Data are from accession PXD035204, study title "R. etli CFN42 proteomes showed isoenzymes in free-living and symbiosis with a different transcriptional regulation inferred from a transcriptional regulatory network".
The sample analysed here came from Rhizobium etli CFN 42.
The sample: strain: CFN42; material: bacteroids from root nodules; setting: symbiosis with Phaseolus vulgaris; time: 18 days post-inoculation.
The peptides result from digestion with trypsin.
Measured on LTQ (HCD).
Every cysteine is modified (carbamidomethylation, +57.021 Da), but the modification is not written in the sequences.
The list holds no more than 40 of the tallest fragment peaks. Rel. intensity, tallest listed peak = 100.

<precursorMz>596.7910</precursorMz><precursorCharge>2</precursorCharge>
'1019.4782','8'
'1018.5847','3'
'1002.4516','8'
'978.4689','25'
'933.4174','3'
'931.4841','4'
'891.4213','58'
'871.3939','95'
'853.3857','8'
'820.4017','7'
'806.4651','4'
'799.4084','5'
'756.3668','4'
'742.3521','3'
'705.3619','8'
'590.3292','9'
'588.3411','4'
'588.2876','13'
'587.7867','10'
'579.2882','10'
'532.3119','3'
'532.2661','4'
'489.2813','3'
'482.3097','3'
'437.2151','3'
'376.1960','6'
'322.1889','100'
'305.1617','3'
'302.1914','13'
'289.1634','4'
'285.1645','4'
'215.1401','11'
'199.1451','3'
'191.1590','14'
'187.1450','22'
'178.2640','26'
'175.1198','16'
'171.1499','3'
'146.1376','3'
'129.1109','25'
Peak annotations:
175.1198: y1+ +R
322.1889: y2+ +F
437.2151: y3+ +D
532.2661: y8++
756.3668: b6+
871.3939: b7+ +D
305.1617: y2-NH3+
933.4174: y7-NH3+
853.3857: b7-H2O+
215.1401: a2+
587.7867: parent-H2O++
588.2876: parent-H2O++ 13C
Proposed peptide: ELNRNEDFR
Match confidence: 0.99
Mods: none
Elemental formula: C49H77N17O18
Precursor mass error: +3.5 ppm
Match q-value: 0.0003
From protein: Alpha-galactoside ABC transporter, substrate-binding protein (agpA, Q2K083)
Species: Rhizobium etli